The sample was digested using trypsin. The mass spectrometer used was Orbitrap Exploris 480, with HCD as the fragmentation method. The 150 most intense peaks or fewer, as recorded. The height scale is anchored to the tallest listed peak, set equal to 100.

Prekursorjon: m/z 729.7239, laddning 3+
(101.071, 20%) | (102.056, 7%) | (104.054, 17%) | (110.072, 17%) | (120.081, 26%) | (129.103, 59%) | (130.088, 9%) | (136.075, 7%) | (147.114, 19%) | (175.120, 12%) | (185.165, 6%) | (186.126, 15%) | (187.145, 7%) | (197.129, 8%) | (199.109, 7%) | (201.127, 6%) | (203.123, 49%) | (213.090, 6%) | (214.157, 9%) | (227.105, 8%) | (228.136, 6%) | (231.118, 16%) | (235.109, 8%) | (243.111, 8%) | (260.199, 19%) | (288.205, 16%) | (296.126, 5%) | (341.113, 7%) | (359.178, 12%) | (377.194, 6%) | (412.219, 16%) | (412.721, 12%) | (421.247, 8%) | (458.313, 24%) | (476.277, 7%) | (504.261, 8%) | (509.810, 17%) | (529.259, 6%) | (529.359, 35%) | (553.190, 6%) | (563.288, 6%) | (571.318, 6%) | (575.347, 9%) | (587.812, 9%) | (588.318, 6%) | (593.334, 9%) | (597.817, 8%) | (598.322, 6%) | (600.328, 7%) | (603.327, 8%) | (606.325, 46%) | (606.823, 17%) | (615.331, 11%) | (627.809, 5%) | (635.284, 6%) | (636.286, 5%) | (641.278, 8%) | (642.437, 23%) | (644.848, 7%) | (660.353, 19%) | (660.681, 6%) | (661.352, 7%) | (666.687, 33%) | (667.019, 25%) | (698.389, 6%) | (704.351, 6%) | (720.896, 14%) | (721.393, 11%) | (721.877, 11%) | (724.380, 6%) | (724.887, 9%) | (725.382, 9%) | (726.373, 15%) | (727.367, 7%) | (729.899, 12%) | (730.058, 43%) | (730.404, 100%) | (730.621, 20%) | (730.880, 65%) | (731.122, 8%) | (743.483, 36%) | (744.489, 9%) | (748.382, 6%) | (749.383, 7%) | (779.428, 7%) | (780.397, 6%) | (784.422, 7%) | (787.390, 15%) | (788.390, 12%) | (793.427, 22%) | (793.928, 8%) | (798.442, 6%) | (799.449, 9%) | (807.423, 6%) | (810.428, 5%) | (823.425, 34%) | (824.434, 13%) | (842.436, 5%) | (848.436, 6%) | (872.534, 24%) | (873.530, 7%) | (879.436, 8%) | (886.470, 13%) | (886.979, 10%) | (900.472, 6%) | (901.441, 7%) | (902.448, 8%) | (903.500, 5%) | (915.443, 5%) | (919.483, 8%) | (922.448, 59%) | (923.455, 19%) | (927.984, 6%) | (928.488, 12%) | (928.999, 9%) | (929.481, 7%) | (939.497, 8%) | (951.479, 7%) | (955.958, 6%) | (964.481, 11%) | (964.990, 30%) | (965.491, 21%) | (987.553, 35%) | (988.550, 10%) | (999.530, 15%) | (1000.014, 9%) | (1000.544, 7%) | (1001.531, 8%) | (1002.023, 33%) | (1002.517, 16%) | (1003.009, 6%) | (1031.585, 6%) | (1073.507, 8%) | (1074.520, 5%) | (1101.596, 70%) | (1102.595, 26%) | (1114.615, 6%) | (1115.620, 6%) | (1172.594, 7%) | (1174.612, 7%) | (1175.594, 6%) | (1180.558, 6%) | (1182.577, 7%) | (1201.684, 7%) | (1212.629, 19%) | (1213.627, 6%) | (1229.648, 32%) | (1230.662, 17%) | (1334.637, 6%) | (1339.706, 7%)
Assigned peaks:
y1 +K 147.114
y2 +L 260.199
y5 +GMD 563.288
y7 +SH 787.390
y8 +L 900.472
y17 2+ 927.984
y18 2+ +F 1001.531
b2 +GK 186.126
b11 1174.612
b11 2+ 587.812
b18 2+ 964.481
y1-H2O 129.103
y1-NH3 130.088
y11-NH3 1182.577
y17-NH3 2+ 919.483
b18-NH3 2+ 955.958
Imm-M 104.054
Imm-H 110.072
Imm-F 120.081
b11 2+ isotope 588.318
y7 isotope 788.390
y17 2+ isotope 928.488
ID: GKFSIRPAMADLLSHGMDLK [high]
Modifications: none; Formula: C96H159N27O27S2; Bonds covered: 8 of 19; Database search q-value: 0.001; From protein: DUF1490 domain-containing protein (C3Y92_13000, A0A4P6HLL9); Protein positions: 28-47; Observed mass: 2186.150 Da; Stretches of unproven order: G1-K2, S4-D11, S14-H15, G16-D18